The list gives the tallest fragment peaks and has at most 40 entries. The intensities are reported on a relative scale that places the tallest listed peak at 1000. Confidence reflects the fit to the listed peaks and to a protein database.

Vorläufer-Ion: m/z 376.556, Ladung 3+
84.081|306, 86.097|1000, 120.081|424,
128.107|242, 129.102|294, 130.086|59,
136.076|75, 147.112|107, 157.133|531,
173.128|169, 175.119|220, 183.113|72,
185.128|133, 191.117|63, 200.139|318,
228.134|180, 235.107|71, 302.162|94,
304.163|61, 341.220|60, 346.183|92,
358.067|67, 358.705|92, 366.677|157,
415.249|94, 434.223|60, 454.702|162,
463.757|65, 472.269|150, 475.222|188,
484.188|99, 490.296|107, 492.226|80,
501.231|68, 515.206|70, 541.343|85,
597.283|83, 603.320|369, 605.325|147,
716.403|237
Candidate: ALNLIKENGR
Confidence: 99%
Mods: none
Elemental formula: C48H86N16O15
Explained intensity: 59%
Bond coverage: 7 of 9
Precursor neutral mass: 1126.646 Da
Fragment ions:
84.081	immonium K-NH3
86.097	immonium L/I
157.133	a2
175.119	y1
185.128	b2
200.139	int(LN-CO)
228.134	int(LN)
302.162	y5++
341.220	int(LNL)
346.183	y3
358.705	y6++
415.249	y7++
463.757	y8-NH3++
472.269	y8++
475.222	y4
603.320	y5
716.403	y6

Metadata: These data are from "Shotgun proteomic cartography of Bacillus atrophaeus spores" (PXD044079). The sample was prepared from Bacillus atrophaeus ATCC 9372. Sample details: strain: ATCC 9372; material: spores; extract: SDS-PAGE single band, trypsin digest. Digested with trypsin. Instrument | Q Exactive HF.